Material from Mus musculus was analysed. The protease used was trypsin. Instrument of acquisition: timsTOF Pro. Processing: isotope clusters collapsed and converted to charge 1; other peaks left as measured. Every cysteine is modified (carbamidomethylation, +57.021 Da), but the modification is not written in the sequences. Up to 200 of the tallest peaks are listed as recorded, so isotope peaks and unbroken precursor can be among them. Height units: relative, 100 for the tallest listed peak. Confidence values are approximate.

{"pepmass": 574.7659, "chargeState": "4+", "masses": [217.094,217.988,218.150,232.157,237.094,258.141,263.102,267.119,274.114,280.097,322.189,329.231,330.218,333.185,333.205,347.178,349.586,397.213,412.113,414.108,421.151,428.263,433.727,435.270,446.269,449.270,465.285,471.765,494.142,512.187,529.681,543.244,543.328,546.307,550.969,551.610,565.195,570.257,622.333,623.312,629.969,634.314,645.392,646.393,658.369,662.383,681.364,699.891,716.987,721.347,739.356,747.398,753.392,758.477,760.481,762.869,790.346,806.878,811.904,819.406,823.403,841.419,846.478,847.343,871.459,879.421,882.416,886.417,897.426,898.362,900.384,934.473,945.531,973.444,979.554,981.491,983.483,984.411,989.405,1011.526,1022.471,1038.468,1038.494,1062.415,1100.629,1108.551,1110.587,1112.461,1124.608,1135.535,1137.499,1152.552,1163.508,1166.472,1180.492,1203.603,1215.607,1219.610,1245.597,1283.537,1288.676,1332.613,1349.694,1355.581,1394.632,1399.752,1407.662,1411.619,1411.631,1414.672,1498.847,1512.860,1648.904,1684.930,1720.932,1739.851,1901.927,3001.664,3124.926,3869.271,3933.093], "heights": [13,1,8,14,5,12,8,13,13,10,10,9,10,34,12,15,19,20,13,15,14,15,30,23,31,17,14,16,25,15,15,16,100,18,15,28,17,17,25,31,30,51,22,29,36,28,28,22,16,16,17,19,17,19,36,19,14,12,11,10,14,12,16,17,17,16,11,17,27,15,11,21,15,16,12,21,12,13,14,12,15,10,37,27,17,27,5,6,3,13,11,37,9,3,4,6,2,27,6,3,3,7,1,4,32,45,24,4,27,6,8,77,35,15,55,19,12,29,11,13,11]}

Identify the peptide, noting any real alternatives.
{"FDMYSKICVNGDDAHPLWK": "firm, 99%"}

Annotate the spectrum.
b2 = 263.102, y2 = 333.185, y3-H2O = 428.263, y7++ = 433.727, y3 = 446.269, y4 = 543.328, y14+++ = 551.610, parent-H2O++++ = 570.257, y18+++ = 716.987, y13++ = 762.869, b17-H2O++ = 973.444, y8 = 981.491, y9 = 1038.494, y10-NH3 = 1135.535, y10 = 1152.552, y12-NH3 = 1394.632, y12 = 1411.631, y15 = 1739.851

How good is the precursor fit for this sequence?
Error -4.7 ppm vs. calculated m/z 574.7686.

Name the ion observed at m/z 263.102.
The m/z 263.102 peak is b2, meaning the first 2 residues (FD), charge 1+.

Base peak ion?
Ion: y4. m/z: 543.328. Corresponds to the last 4 residues (PLWK), charge 1+.